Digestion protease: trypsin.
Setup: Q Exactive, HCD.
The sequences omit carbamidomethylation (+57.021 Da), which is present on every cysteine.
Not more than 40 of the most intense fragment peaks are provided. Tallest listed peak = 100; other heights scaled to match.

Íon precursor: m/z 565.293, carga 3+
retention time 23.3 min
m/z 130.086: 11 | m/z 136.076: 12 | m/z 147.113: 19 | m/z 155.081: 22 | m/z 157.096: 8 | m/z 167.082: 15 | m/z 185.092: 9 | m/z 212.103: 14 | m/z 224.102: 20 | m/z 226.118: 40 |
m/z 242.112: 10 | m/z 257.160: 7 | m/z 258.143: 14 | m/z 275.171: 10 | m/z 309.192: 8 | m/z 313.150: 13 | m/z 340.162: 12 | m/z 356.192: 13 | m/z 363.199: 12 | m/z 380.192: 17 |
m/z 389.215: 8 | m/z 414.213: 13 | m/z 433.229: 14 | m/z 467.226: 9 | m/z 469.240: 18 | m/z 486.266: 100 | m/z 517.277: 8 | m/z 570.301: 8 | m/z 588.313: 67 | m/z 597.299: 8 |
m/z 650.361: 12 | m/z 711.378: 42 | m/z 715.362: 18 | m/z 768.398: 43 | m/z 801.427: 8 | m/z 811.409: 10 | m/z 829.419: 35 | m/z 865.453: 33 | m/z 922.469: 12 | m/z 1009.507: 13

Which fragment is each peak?
y1 +K: 147.11
y2 +Q: 275.17
y3 +N: 389.22
y4 +P: 486.27
y6 +PQ: 711.38
y6^2+: 356.19
y7 +G: 768.40
y8 +P: 865.45
y8^2+: 433.23
y9 +G: 922.47
y10 +S: 1009.51
b3 +KFS: 363.20
b5 +PG: 517.28
b6 +A: 588.31
b9 +PSG: 829.42
y1-NH3: 130.09
y2-H2O: 257.16
y2-NH3: 258.14
y4-NH3: 469.24
y5-NH3: 597.30
b6-H2O: 570.30
b9-H2O: 811.41
a9: 801.43
int(PG): 155.08
int(SP-CO): 157.10
int(SP-H2O): 167.08
int(SP): 185.09
int(PN): 212.10
int(SPG-H2O): 224.10
int(PQ): 226.12
int(SPG): 242.11
int(SPGA): 313.15
int(QPN): 340.16
int(PGPQ): 380.19
int(PGAPSG): 467.23

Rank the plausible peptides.
KFSPGAPSGPGPQPNQK [99%]